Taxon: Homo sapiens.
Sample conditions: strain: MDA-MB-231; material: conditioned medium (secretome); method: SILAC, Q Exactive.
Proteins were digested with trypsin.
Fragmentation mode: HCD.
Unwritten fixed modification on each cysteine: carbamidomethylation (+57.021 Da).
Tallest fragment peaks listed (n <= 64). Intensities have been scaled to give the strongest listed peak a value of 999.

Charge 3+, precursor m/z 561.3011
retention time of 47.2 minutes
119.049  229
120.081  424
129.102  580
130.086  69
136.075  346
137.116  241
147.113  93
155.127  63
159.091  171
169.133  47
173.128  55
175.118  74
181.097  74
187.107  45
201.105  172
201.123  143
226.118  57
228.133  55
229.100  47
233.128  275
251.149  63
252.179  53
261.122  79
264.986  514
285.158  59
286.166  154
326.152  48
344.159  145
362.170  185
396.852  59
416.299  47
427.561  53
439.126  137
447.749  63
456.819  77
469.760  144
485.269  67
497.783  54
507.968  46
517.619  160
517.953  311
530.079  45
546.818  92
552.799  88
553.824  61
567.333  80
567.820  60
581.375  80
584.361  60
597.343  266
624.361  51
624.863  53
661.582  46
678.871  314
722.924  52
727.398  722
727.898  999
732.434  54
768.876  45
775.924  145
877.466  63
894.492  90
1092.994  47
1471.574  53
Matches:
#1 MPPYTVVYFPVRGR - 99%
PTMs: none; Formula: C80H120N20O18S; Share of listed intensity explained: 49%; Bonds covered: 8 of 13; Taxon: Homo sapiens; Residues the ladder does not order: Y8-F9, P10-G13
Peak labels:
- imm. F, 120.081
- imm. Y, 136.075
- y(1), 175.118
- a(2), 201.105
- b(2), 229.100
- b(3), 326.152
- internal PYT-H2O, 344.159
- internal PYT, 362.170
- y(7)++, 447.749
- y(12)+++, 485.269
- y(13)+++, 517.619
- y(9)++, 546.818
- y(5)-NH3, 567.333
- y(5), 584.361
- y(10)++, 597.343
- y(11)++, 678.871
- y(12)++, 727.398
- y(12)++ M+1, 727.898
- y(13)++, 775.924
- y(7)-NH3, 877.466
- y(7), 894.492